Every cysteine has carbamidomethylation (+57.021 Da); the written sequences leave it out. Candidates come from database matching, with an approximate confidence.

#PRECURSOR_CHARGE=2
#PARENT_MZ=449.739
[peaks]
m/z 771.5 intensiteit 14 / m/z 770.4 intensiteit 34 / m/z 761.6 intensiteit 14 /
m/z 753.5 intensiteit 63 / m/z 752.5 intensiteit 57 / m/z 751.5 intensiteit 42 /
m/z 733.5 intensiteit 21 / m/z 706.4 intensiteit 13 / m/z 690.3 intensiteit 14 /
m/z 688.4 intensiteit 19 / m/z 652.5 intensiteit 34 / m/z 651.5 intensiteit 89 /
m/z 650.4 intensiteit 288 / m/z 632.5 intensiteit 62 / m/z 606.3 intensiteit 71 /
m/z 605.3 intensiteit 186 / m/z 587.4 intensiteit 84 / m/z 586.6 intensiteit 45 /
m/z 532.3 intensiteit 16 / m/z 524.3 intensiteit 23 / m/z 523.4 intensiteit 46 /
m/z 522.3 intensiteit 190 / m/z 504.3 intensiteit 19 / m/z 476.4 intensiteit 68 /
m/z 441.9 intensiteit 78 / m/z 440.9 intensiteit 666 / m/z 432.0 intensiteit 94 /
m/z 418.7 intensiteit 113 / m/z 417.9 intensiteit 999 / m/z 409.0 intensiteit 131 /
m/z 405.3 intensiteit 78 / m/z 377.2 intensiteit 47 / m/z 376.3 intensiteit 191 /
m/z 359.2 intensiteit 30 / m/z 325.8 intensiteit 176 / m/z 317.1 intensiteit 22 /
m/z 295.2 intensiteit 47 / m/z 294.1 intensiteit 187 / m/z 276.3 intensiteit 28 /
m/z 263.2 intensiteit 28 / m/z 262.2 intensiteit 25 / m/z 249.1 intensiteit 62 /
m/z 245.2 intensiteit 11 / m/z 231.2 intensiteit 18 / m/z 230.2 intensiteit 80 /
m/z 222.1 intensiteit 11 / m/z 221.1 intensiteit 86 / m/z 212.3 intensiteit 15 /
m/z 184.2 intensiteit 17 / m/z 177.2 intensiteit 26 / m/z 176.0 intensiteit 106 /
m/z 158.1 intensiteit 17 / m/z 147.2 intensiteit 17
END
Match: FTKVEM(ox)K (0.99)
Explained intensity: 53%
Bond coverage: 6 of 6
Protein: LINE-1 retrotransposable element ORF1 protein (L1RE1, Q9UN81)
Protein positions: 221-227
Fragment annotation:
precursor-H2O++ 440.9
y5 650.4
y6++ 376.3
y4 522.3
y2 294.1
b5 605.3
y5++ 325.8
y5 isotope 651.5
a2 221.1
b5-H2O 587.4
b5 isotope 606.3
b4 476.4
y5-H2O 632.5
b2 249.1
b6 752.5
y4 isotope 523.4
y6 751.5
b3-H2O 359.2
y6-H2O 733.5

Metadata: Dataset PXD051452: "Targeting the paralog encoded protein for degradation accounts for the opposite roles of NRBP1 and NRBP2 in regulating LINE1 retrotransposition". Organism: Homo sapiens. Conditions of this sample: strain: MCF-7; material: cells; extract: immunoprecipitate, in-gel trypsin digest. Protease for the digest: trypsin. Fragments were measured at unit resolution, so match them within 0.5 m/z.